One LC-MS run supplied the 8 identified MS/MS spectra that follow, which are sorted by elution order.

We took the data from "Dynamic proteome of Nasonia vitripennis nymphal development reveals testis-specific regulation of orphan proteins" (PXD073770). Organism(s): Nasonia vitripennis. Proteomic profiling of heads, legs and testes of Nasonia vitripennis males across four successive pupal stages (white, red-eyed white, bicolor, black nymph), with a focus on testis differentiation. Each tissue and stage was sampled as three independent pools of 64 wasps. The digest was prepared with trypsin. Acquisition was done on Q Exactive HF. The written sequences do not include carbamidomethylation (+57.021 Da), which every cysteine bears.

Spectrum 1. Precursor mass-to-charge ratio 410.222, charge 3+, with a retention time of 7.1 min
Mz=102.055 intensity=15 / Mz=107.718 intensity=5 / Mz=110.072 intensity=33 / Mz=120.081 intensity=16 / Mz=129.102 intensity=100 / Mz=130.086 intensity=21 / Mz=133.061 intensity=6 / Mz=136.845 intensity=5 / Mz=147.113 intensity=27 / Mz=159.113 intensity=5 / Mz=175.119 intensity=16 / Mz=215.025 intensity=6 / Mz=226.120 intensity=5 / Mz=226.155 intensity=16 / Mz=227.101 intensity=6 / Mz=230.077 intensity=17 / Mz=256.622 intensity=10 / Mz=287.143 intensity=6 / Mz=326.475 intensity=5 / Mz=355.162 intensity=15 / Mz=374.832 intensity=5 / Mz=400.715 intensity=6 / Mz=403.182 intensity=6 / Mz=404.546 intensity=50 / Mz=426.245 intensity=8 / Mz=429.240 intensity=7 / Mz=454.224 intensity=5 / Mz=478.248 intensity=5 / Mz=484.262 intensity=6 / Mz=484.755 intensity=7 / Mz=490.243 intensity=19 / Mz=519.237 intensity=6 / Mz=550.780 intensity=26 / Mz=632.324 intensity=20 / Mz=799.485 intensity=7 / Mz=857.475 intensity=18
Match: KDQPKLENEK (0.99)
Monoisotopic mass: 1227.6459 Da
Intensity explained: 61%
Source protein: SHSP domain-containing protein (100120971, A0A7M7GD14)
Peak identities:
Mz=102.055 intensity=15 ann=immonium E / Mz=107.718 intensity=5 ann=n/a / Mz=110.072 intensity=33 ann=n/a / Mz=120.081 intensity=16 ann=n/a / Mz=129.102 intensity=100 ann=y1-H2O / Mz=130.086 intensity=21 ann=y1-NH3 / Mz=133.061 intensity=6 ann=n/a / Mz=136.845 intensity=5 ann=n/a / Mz=147.113 intensity=27 ann=y1 / Mz=159.113 intensity=5 ann=n/a / Mz=175.119 intensity=16 ann=n/a / Mz=215.025 intensity=6 ann=n/a / Mz=226.120 intensity=5 ann=b2-H2O / Mz=226.155 intensity=16 ann=n/a / Mz=227.101 intensity=6 ann=b2-NH3 / Mz=230.077 intensity=17 ann=n/a / Mz=256.622 intensity=10 ann=n/a / Mz=287.143 intensity=6 ann=n/a / Mz=326.475 intensity=5 ann=n/a / Mz=355.162 intensity=15 ann=b3-NH3 / Mz=374.832 intensity=5 ann=n/a / Mz=400.715 intensity=6 ann=n/a / Mz=403.182 intensity=6 ann=n/a / Mz=404.546 intensity=50 ann=precursor-NH3+++ / Mz=426.245 intensity=8 ann=n/a / Mz=429.240 intensity=7 ann=y7++ / Mz=454.224 intensity=5 ann=n/a / Mz=478.248 intensity=5 ann=n/a / Mz=484.262 intensity=6 ann=y8-H2O++ / Mz=484.755 intensity=7 ann=y8-NH3++ / Mz=490.243 intensity=19 ann=n/a / Mz=519.237 intensity=6 ann=y4 / Mz=550.780 intensity=26 ann=y9++ / Mz=632.324 intensity=20 ann=y5 / Mz=799.485 intensity=7 ann=n/a / Mz=857.475 intensity=18 ann=y7

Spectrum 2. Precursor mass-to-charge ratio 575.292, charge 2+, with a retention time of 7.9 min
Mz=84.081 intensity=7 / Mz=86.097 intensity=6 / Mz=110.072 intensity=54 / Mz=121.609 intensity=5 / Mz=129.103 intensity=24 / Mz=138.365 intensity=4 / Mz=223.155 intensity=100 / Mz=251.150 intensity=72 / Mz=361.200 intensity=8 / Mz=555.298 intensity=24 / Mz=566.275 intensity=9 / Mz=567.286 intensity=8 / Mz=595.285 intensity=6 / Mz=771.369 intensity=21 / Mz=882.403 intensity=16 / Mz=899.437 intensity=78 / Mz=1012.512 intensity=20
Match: HIQTDGVHSR (0.90)
Monoisotopic mass: 1148.5687 Da
Intensity explained: 91%
Source protein: ATP-dependent RNA helicase (100122509, A0A7M7H922)
Peak identities:
Mz=84.081 intensity=7 ann=n/a / Mz=86.097 intensity=6 ann=immonium L/I / Mz=110.072 intensity=54 ann=immonium H / Mz=121.609 intensity=5 ann=n/a / Mz=129.103 intensity=24 ann=n/a / Mz=138.365 intensity=4 ann=n/a / Mz=223.155 intensity=100 ann=a2 / Mz=251.150 intensity=72 ann=b2 / Mz=361.200 intensity=8 ann=b3-H2O / Mz=555.298 intensity=24 ann=y5 / Mz=566.275 intensity=9 ann=precursor-H2O++ / Mz=567.286 intensity=8 ann=a5 / Mz=595.285 intensity=6 ann=b5 / Mz=771.369 intensity=21 ann=y7 / Mz=882.403 intensity=16 ann=y8-NH3 / Mz=899.437 intensity=78 ann=y8 / Mz=1012.512 intensity=20 ann=y9

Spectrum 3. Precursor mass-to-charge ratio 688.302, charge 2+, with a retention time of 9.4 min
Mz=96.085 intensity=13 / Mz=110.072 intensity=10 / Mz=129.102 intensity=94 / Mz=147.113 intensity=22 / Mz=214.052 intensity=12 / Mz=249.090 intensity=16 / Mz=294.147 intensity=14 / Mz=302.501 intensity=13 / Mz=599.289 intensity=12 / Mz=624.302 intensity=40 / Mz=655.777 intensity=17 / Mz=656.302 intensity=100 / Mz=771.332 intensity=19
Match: TM[Oxidation]NNKGDGTFM[Oxidation]K (0.90)
Monoisotopic mass: 1374.5908 Da
Intensity explained: 72%
Source protein: Fatty acid desaturase domain-containing protein (100114730, A0A7M7T994)
Peak identities:
Mz=96.085 intensity=13 ann=n/a / Mz=110.072 intensity=10 ann=n/a / Mz=129.102 intensity=94 ann=y1-H2O / Mz=147.113 intensity=22 ann=y1 / Mz=214.052 intensity=12 ann=n/a / Mz=249.090 intensity=16 ann=b2 / Mz=294.147 intensity=14 ann=y2 / Mz=302.501 intensity=13 ann=n/a / Mz=599.289 intensity=12 ann=y5 / Mz=624.302 intensity=40 ann=n/a / Mz=655.777 intensity=17 ann=n/a / Mz=656.302 intensity=100 ann=precursor-CH4SO++ / Mz=771.332 intensity=19 ann=y7

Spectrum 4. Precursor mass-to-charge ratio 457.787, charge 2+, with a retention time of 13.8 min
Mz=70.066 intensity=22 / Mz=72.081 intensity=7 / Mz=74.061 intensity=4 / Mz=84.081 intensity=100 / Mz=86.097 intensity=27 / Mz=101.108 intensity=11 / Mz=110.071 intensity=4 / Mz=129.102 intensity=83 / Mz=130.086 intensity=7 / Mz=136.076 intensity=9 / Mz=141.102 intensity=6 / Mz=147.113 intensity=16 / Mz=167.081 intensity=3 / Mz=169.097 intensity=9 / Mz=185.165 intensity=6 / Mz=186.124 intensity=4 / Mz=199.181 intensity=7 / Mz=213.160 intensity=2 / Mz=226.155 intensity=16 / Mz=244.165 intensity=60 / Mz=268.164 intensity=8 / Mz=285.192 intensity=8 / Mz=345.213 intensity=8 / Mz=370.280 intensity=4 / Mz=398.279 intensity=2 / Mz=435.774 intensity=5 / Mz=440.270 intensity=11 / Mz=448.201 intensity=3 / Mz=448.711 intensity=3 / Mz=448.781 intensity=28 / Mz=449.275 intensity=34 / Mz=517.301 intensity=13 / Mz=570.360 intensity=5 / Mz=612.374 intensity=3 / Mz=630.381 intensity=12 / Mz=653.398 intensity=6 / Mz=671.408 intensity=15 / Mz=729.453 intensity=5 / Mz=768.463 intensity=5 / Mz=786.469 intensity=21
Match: KGVITATPK (0.99)
Monoisotopic mass: 913.5597 Da
Intensity explained: 92%
Peak identities:
Mz=70.066 intensity=22 ann=immonium P / Mz=72.081 intensity=7 ann=immonium V / Mz=74.061 intensity=4 ann=immonium T / Mz=84.081 intensity=100 ann=immonium K-NH3 / Mz=86.097 intensity=27 ann=immonium L/I / Mz=101.108 intensity=11 ann=a1 / Mz=110.071 intensity=4 ann=n/a / Mz=129.102 intensity=83 ann=y1-H2O / Mz=130.086 intensity=7 ann=y1-NH3 / Mz=136.076 intensity=9 ann=n/a / Mz=141.102 intensity=6 ann=n/a / Mz=147.113 intensity=16 ann=y1 / Mz=167.081 intensity=3 ann=n/a / Mz=169.097 intensity=9 ann=b2-NH3 / Mz=185.165 intensity=6 ann=int(VI-CO) / Mz=186.124 intensity=4 ann=b2 / Mz=199.181 intensity=7 ann=n/a / Mz=213.160 intensity=2 ann=int(VI) / Mz=226.155 intensity=16 ann=y2-H2O / Mz=244.165 intensity=60 ann=y2 / Mz=268.164 intensity=8 ann=b3-NH3 / Mz=285.192 intensity=8 ann=b3 / Mz=345.213 intensity=8 ann=y3 / Mz=370.280 intensity=4 ann=a4 / Mz=398.279 intensity=2 ann=b4 / Mz=435.774 intensity=5 ann=n/a / Mz=440.270 intensity=11 ann=n/a / Mz=448.201 intensity=3 ann=n/a / Mz=448.711 intensity=3 ann=n/a / Mz=448.781 intensity=28 ann=precursor-H2O++ / Mz=449.275 intensity=34 ann=precursor-NH3++ / Mz=517.301 intensity=13 ann=y5 / Mz=570.360 intensity=5 ann=b6 / Mz=612.374 intensity=3 ann=y6-H2O / Mz=630.381 intensity=12 ann=y6 / Mz=653.398 intensity=6 ann=b7-H2O / Mz=671.408 intensity=15 ann=b7 / Mz=729.453 intensity=5 ann=y7 / Mz=768.463 intensity=5 ann=b8 / Mz=786.469 intensity=21 ann=y8

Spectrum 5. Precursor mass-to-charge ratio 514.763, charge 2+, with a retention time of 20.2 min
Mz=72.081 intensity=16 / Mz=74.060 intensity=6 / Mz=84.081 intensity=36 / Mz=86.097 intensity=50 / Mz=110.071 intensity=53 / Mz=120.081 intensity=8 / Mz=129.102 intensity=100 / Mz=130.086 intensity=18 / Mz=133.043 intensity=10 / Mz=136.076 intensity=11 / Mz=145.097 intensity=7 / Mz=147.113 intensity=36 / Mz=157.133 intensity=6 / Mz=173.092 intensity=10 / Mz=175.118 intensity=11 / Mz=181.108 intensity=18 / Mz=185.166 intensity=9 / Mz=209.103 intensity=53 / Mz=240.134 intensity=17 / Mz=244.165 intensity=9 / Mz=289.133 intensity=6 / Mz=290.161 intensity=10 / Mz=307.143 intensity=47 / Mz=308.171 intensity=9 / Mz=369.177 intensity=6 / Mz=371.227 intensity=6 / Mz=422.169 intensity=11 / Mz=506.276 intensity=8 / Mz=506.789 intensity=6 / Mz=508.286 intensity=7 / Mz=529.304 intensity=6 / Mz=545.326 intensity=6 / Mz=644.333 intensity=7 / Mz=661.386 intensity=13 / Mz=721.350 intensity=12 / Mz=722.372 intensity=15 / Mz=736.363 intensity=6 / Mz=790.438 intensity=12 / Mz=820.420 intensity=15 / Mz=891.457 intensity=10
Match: HAVSLVDCK (0.99)
Monoisotopic mass: 1027.5121 Da
Intensity explained: 74%
Source protein: Cullin-2 (100114184, A0A7M7Q3V9)
Peak identities:
Mz=72.081 intensity=16 ann=immonium V / Mz=74.060 intensity=6 ann=n/a / Mz=84.081 intensity=36 ann=immonium K-NH3 / Mz=86.097 intensity=50 ann=immonium L/I / Mz=110.071 intensity=53 ann=immonium H / Mz=120.081 intensity=8 ann=n/a / Mz=129.102 intensity=100 ann=y1-H2O / Mz=130.086 intensity=18 ann=y1-NH3 / Mz=133.043 intensity=10 ann=immonium C(cam) / Mz=136.076 intensity=11 ann=n/a / Mz=145.097 intensity=7 ann=n/a / Mz=147.113 intensity=36 ann=y1 / Mz=157.133 intensity=6 ann=n/a / Mz=173.092 intensity=10 ann=n/a / Mz=175.118 intensity=11 ann=n/a / Mz=181.108 intensity=18 ann=a2 / Mz=185.166 intensity=9 ann=n/a / Mz=209.103 intensity=53 ann=b2 / Mz=240.134 intensity=17 ann=n/a / Mz=244.165 intensity=9 ann=n/a / Mz=289.133 intensity=6 ann=y2-H2O / Mz=290.161 intensity=10 ann=b3-H2O / Mz=307.143 intensity=47 ann=y2 / Mz=308.171 intensity=9 ann=b3 / Mz=369.177 intensity=6 ann=n/a / Mz=371.227 intensity=6 ann=int(AVSL) / Mz=422.169 intensity=11 ann=y3 / Mz=506.276 intensity=8 ann=n/a / Mz=506.789 intensity=6 ann=n/a / Mz=508.286 intensity=7 ann=b5 / Mz=529.304 intensity=6 ann=n/a / Mz=545.326 intensity=6 ann=n/a / Mz=644.333 intensity=7 ann=n/a / Mz=661.386 intensity=13 ann=n/a / Mz=721.350 intensity=12 ann=y6 / Mz=722.372 intensity=15 ann=n/a / Mz=736.363 intensity=6 ann=n/a / Mz=790.438 intensity=12 ann=n/a / Mz=820.420 intensity=15 ann=y7 / Mz=891.457 intensity=10 ann=y8

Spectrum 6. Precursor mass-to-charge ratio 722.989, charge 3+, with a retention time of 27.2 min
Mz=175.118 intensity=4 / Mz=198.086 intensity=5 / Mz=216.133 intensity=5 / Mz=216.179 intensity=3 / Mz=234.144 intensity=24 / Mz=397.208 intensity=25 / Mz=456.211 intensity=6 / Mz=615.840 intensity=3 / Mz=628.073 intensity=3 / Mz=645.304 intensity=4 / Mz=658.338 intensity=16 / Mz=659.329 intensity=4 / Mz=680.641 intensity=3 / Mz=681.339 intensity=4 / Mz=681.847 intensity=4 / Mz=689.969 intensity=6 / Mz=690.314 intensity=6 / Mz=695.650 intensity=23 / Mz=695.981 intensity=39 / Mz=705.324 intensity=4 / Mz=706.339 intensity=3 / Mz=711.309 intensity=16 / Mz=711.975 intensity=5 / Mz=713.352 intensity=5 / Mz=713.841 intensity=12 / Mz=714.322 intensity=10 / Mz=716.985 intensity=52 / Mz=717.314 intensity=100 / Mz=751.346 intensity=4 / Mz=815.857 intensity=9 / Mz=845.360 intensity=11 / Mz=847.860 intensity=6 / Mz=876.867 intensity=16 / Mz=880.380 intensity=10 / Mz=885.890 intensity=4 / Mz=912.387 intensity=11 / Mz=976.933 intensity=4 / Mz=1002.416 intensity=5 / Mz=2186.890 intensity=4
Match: QSKEEM[Oxidation]EYVERTEDYSK (0.90)
Monoisotopic mass: 2165.9423 Da
Intensity explained: 55%
Peak identities:
Mz=175.118 intensity=4 ann=n/a / Mz=198.086 intensity=5 ann=b2-H2O / Mz=216.133 intensity=5 ann=y2-H2O / Mz=216.179 intensity=3 ann=n/a / Mz=234.144 intensity=24 ann=y2 / Mz=397.208 intensity=25 ann=y3 / Mz=456.211 intensity=6 ann=b4-NH3 / Mz=615.840 intensity=3 ann=n/a / Mz=628.073 intensity=3 ann=n/a / Mz=645.304 intensity=4 ann=y10++ / Mz=658.338 intensity=16 ann=n/a / Mz=659.329 intensity=4 ann=n/a / Mz=680.641 intensity=3 ann=n/a / Mz=681.339 intensity=4 ann=n/a / Mz=681.847 intensity=4 ann=n/a / Mz=689.969 intensity=6 ann=n/a / Mz=690.314 intensity=6 ann=n/a / Mz=695.650 intensity=23 ann=n/a / Mz=695.981 intensity=39 ann=n/a / Mz=705.324 intensity=4 ann=n/a / Mz=706.339 intensity=3 ann=n/a / Mz=711.309 intensity=16 ann=n/a / Mz=711.975 intensity=5 ann=n/a / Mz=713.352 intensity=5 ann=n/a / Mz=713.841 intensity=12 ann=n/a / Mz=714.322 intensity=10 ann=n/a / Mz=716.985 intensity=52 ann=precursor-H2O+++ / Mz=717.314 intensity=100 ann=precursor-NH3+++ / Mz=751.346 intensity=4 ann=n/a / Mz=815.857 intensity=9 ann=n/a / Mz=845.360 intensity=11 ann=n/a / Mz=847.860 intensity=6 ann=y13++ / Mz=876.867 intensity=16 ann=b14-H2O++ / Mz=880.380 intensity=10 ann=n/a / Mz=885.890 intensity=4 ann=b14++ / Mz=912.387 intensity=11 ann=y14++ / Mz=976.933 intensity=4 ann=n/a / Mz=1002.416 intensity=5 ann=b16-NH3++ / Mz=2186.890 intensity=4 ann=n/a

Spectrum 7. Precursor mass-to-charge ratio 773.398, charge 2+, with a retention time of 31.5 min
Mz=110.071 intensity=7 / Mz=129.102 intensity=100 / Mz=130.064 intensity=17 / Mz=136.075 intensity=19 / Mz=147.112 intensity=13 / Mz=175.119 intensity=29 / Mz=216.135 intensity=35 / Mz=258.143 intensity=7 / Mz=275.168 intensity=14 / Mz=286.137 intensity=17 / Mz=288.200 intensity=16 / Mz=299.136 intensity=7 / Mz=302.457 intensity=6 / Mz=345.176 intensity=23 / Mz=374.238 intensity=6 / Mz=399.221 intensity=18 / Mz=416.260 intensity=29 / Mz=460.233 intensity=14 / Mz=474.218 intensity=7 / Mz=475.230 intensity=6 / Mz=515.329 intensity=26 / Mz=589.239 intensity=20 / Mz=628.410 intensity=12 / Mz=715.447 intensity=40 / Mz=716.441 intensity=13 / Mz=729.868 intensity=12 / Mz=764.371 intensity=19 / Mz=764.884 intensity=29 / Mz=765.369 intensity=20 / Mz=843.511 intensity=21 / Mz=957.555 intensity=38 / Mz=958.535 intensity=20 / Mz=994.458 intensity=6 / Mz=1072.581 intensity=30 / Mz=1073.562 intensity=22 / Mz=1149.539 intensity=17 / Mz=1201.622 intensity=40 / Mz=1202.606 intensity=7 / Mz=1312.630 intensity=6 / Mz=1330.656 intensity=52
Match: SKEEDNQSIVQLR (0.99)
Monoisotopic mass: 1544.7794 Da
Intensity explained: 56%
Source protein: Cullin-5 (A0A7M7Q9J5)
Peak identities:
Mz=110.071 intensity=7 ann=n/a / Mz=129.102 intensity=100 ann=n/a / Mz=130.064 intensity=17 ann=n/a / Mz=136.075 intensity=19 ann=n/a / Mz=147.112 intensity=13 ann=n/a / Mz=175.119 intensity=29 ann=y1 / Mz=216.135 intensity=35 ann=b2 / Mz=258.143 intensity=7 ann=int(KE) / Mz=275.168 intensity=14 ann=n/a / Mz=286.137 intensity=17 ann=n/a / Mz=288.200 intensity=16 ann=y2 / Mz=299.136 intensity=7 ann=n/a / Mz=302.457 intensity=6 ann=n/a / Mz=345.176 intensity=23 ann=b3 / Mz=374.238 intensity=6 ann=n/a / Mz=399.221 intensity=18 ann=n/a / Mz=416.260 intensity=29 ann=y3 / Mz=460.233 intensity=14 ann=n/a / Mz=474.218 intensity=7 ann=b4 / Mz=475.230 intensity=6 ann=n/a / Mz=515.329 intensity=26 ann=y4 / Mz=589.239 intensity=20 ann=b5 / Mz=628.410 intensity=12 ann=y5 / Mz=715.447 intensity=40 ann=y6 / Mz=716.441 intensity=13 ann=n/a / Mz=729.868 intensity=12 ann=y12++ / Mz=764.371 intensity=19 ann=n/a / Mz=764.884 intensity=29 ann=precursor-NH3++ / Mz=765.369 intensity=20 ann=n/a / Mz=843.511 intensity=21 ann=y7 / Mz=957.555 intensity=38 ann=y8 / Mz=958.535 intensity=20 ann=n/a / Mz=994.458 intensity=6 ann=n/a / Mz=1072.581 intensity=30 ann=y9 / Mz=1073.562 intensity=22 ann=n/a / Mz=1149.539 intensity=17 ann=n/a / Mz=1201.622 intensity=40 ann=y10 / Mz=1202.606 intensity=7 ann=n/a / Mz=1312.630 intensity=6 ann=y11-H2O / Mz=1330.656 intensity=52 ann=y11

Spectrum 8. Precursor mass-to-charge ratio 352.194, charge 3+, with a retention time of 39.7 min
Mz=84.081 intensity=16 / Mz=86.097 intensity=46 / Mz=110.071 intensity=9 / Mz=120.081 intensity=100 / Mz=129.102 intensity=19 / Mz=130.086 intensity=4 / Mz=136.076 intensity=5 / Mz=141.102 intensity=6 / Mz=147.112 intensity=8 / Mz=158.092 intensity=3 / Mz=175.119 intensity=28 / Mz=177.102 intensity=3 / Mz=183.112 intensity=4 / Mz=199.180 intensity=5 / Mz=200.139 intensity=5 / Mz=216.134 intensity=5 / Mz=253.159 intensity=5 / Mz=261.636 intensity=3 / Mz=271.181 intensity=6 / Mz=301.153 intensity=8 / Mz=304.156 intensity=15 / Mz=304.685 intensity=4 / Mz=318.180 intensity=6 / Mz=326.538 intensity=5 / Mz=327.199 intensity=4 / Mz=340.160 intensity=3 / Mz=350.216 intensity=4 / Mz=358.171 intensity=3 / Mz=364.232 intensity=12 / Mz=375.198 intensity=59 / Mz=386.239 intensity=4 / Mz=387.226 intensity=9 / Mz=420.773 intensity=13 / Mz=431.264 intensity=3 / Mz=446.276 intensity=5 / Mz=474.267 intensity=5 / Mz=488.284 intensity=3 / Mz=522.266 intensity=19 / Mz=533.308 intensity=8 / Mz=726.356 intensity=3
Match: SKIGFFAER (0.99)
Monoisotopic mass: 1053.5607 Da
Intensity explained: 65%
Source protein: Annexin (100113651, A0A7M7GD71)
Peak identities:
Mz=84.081 intensity=16 ann=immonium K-NH3 / Mz=86.097 intensity=46 ann=immonium L/I / Mz=110.071 intensity=9 ann=n/a / Mz=120.081 intensity=100 ann=immonium F / Mz=129.102 intensity=19 ann=n/a / Mz=130.086 intensity=4 ann=n/a / Mz=136.076 intensity=5 ann=n/a / Mz=141.102 intensity=6 ann=n/a / Mz=147.112 intensity=8 ann=n/a / Mz=158.092 intensity=3 ann=y1-NH3 / Mz=175.119 intensity=28 ann=y1 / Mz=177.102 intensity=3 ann=n/a / Mz=183.112 intensity=4 ann=n/a / Mz=199.180 intensity=5 ann=n/a / Mz=200.139 intensity=5 ann=n/a / Mz=216.134 intensity=5 ann=b2 / Mz=253.159 intensity=5 ann=n/a / Mz=261.636 intensity=3 ann=y4++ / Mz=271.181 intensity=6 ann=n/a / Mz=301.153 intensity=8 ann=n/a / Mz=304.156 intensity=15 ann=n/a / Mz=304.685 intensity=4 ann=n/a / Mz=318.180 intensity=6 ann=int(IGF) / Mz=326.538 intensity=5 ann=n/a / Mz=327.199 intensity=4 ann=n/a / Mz=340.160 intensity=3 ann=n/a / Mz=350.216 intensity=4 ann=n/a / Mz=358.171 intensity=3 ann=y3-NH3 / Mz=364.232 intensity=12 ann=n/a / Mz=375.198 intensity=59 ann=y3 / Mz=386.239 intensity=4 ann=b4 / Mz=387.226 intensity=9 ann=n/a / Mz=420.773 intensity=13 ann=n/a / Mz=431.264 intensity=3 ann=n/a / Mz=446.276 intensity=5 ann=int(KIGF) / Mz=474.267 intensity=5 ann=n/a / Mz=488.284 intensity=3 ann=n/a / Mz=522.266 intensity=19 ann=y4 / Mz=533.308 intensity=8 ann=b5 / Mz=726.356 intensity=3 ann=y6